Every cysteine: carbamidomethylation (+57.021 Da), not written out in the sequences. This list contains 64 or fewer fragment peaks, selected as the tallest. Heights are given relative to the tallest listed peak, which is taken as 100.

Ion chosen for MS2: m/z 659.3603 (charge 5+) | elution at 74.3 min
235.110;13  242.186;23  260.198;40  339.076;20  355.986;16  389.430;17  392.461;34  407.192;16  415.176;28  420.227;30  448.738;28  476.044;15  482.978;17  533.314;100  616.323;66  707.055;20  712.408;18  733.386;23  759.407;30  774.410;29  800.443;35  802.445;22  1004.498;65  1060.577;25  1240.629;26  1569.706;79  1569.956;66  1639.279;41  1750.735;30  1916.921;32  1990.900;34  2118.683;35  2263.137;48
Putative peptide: LKGFASEPVFPSLAALINRHTQDALALPCR (60%)
Precursor neutral mass: 3291.765 Da
Fragment annotation: 616.323 y5, 800.443 y7 +AL, 1060.577 y19²⁺, 242.186 b2 +LK, 733.386 b7, 415.176 y3-NH3

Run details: Sample species: Schistosoma mansoni. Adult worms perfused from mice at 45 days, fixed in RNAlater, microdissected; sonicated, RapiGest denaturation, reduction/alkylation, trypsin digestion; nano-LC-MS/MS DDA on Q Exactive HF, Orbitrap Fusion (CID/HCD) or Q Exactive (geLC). Sample details: material: esophageal fragment; time: adult, 45 days after mouse infection. Digestion of the proteins employed trypsin.